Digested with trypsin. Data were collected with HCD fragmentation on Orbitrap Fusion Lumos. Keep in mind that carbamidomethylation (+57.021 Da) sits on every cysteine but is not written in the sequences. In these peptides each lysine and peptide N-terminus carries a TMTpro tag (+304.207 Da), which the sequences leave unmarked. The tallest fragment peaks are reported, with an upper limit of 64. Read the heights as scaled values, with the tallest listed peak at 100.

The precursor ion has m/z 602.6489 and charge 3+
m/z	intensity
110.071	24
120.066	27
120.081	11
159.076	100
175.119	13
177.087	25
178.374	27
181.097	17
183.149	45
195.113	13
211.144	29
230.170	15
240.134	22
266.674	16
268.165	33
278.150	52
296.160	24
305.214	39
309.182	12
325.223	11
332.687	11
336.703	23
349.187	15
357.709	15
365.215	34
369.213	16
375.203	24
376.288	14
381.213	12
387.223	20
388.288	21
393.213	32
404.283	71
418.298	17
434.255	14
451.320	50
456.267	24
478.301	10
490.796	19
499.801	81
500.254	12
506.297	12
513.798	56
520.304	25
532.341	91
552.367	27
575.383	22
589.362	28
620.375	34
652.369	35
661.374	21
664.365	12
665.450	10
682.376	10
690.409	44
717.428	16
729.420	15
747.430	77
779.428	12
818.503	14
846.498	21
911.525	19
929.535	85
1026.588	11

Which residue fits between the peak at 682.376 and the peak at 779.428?
The peaks are 97.052 apart, matching proline (P) with residue mass 97.053.

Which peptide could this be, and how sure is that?
1) VQGTGVT[+79.9663]PPPTPLGT (prob. 99%)

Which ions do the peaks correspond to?
y1 (120.07), y2-18 (159.08), y2 (177.09), internal-PLG (268.17), internal-PPT-18 (278.15), internal-PPT (296.16), cleaved tag (305.21), y4-18 (369.21), a1 (376.29), y4 (387.22), internal-PPPT (393.21), b1 (404.28), internal-PPTPL (506.30), b2 (532.34), b3 (589.36), y7-18 (664.37), y7 (682.38), b4 (690.41), b5-18 (729.42), b5 (747.43), y8 (779.43), a6 (818.50), b6 (846.50), b7-98 (929.54), b8-98 (1026.59)